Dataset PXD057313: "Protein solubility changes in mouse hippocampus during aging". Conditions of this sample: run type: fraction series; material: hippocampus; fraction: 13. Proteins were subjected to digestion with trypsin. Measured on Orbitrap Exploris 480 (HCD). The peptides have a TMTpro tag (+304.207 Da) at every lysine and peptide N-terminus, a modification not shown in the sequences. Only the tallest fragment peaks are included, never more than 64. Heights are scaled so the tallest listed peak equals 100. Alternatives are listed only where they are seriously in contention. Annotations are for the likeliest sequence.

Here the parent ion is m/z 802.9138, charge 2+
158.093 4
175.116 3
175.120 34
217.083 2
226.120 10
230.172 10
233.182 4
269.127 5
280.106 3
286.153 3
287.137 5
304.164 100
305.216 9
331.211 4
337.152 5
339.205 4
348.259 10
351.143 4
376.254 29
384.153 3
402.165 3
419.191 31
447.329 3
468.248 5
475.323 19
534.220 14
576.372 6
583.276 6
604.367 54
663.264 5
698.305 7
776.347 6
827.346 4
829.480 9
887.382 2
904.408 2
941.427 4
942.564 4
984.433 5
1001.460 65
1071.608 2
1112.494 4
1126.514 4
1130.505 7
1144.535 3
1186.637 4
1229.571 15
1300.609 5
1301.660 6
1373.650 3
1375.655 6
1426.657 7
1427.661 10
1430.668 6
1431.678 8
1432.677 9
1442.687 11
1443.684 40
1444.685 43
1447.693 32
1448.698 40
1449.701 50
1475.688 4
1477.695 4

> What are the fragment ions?
y1-NH3 at 158.093; y1 at 175.120; int(PQ) at 226.120; y2-H2O at 286.153; y2-NH3 at 287.137; y2 at 304.164; tag ion at 305.216; int(PQL) at 339.205; a1 at 348.259; b1 at 376.254; y3-NH3 at 402.165; y3 at 419.191; a2 at 447.329; int(EPQL) at 468.248; b2 at 475.323; y4 at 534.220; a3 at 576.372; int(PQLED) at 583.276; b3 at 604.367; y5 at 663.264; int(PQLEDD) at 698.305; y6 at 776.347; b5 at 829.480; y7-NH3 at 887.382; y7 at 904.408; b6 at 942.564; y8-NH3 at 984.433; y8 at 1001.460; b7 at 1071.608; y9-H2O at 1112.494; y9 at 1130.505; b8 at 1186.637; y10 at 1229.571; b9 at 1301.660

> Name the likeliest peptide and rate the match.
1. AVEPQLEDDER (99%)

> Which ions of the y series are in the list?
y1, y2, y3, y4, y5, y6, y7, y8, y9 and y10.

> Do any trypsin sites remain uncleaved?
None present.

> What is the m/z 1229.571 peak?
It is y10 at m/z 1229.571: the last 10 residues (VEPQLEDDER), charge 1+.

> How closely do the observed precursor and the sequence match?
The error is +7.2 ppm relative to the theoretical m/z of 802.9080.